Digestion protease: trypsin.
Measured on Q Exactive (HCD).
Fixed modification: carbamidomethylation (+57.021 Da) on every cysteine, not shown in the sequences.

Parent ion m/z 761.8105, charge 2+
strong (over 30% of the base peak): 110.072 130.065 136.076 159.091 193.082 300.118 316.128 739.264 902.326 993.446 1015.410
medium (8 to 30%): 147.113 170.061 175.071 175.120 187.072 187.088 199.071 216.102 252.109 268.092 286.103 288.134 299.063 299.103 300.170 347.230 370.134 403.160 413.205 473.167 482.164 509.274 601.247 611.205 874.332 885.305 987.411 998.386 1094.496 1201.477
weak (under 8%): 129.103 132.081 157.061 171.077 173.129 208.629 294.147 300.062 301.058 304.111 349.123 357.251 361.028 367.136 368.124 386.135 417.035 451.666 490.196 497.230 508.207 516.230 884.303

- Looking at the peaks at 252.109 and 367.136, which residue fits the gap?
  The peaks are 115.027 apart, matching aspartate (D) with residue mass 115.027.

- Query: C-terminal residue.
  Serine, written S.

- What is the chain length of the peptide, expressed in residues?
  12 amino acid residues.

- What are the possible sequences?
  HNDDEQYIWESS - 0.99

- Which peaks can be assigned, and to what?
  193.082 = y2; 508.207 = y4; 252.109 = b2; 367.136 = b3; 482.164 = b4; 611.205 = b5; 739.264 = b6; 370.134 = b6^2+; 902.326 = b7; 451.666 = b7^2+; 1015.410 = b8; 601.247 = b9^2+; 175.071 = y2-H2O; 304.111 = y3-H2O; 490.196 = y4-H2O; 349.123 = b3-H2O; 885.305 = b7-NH3; 998.386 = b8-NH3; 874.332 = a7; 987.411 = a8; 288.134 = int. WE-CO; 300.170 = int. IW; 316.128 = int. WE; 403.160 = int. WES; 110.072 = immonium H; 136.076 = immonium Y; 159.091 = immonium W

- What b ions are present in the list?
  b2, b3, b4, b5, b6, b7, b8 and b9.

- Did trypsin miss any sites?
  Zero.

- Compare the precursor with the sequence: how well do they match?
  The calculated m/z is 761.8077, so the error is +3.7 ppm.